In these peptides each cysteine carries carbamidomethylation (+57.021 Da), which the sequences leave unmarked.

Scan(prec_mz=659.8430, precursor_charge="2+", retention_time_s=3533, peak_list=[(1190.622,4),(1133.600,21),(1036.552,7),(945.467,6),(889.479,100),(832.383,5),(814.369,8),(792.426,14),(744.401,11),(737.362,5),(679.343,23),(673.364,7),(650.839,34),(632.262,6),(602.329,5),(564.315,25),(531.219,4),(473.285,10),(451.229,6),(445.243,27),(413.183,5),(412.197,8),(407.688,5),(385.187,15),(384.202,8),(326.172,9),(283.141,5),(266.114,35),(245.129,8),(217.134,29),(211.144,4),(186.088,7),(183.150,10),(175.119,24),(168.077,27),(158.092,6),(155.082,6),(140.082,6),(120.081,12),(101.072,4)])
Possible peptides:
1. QGPFPLDLFER (99%)
Molecular formula: C62H91N15O17 | Monoisotopic mass: 1317.6717 Da | Backbone bonds with an ion: 9 of 10 | Taxon: Frankia alni | Order not fixed by the main ion series: F9-E10
Fragment matches: a1 (101.072), immonium F (120.081), int GP (155.082), a2 (158.092), b2-H2O (168.077), y1 (175.119), int PL-CO (183.150), b2 (186.088), int PL (211.144), int PF-CO (217.134), int PF (245.129), b3-NH3 (266.114), b3 (283.141), int PLD (326.172), b4-H2O (412.197), b4-NH3 (413.183), y7(2+) (445.243), y3 (451.229), y4 (564.315), precursor-H2O(2+) (650.839), y5 (679.343), b7-H2O (737.362), y6 (792.426), y7 (889.479), y8 (1036.552), y9 (1133.600), y10 (1190.622)

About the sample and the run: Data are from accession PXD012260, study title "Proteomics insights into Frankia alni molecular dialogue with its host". This one is from Frankia alni ACN14a. Experimental condition: strain: ACN14a. Peptides were generated by digestion with trypsin. The instrument used was Q Exactive.